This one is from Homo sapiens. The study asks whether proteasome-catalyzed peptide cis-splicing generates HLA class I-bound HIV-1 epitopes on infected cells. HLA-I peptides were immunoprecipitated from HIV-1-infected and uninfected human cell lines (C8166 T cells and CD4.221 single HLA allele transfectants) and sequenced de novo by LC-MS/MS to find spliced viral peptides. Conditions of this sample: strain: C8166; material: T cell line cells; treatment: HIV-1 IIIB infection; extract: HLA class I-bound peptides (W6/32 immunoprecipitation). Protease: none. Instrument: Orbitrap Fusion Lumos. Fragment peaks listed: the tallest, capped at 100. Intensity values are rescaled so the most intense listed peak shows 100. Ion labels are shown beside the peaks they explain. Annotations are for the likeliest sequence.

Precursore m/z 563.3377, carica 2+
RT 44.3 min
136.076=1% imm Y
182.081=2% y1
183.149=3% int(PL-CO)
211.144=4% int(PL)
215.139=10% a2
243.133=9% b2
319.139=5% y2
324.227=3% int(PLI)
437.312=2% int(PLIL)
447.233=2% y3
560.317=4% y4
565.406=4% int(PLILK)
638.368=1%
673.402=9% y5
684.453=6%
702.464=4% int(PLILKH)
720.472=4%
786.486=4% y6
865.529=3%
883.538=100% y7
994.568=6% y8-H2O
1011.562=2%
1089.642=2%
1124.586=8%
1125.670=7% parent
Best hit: LEPLILKHY (confidence 99%)
PTMs: none
Calculated mass: 1124.6594 Da
Precursor mass error: +1.3 ppm
Share of listed intensity explained: 87%
Cleavages seen: 7 of 8
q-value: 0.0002
From protein: Phospholipase DDHD1 (DDHD1, Q8NEL9)
Position in protein: 668-676
Neutral mass: 1124.661 Da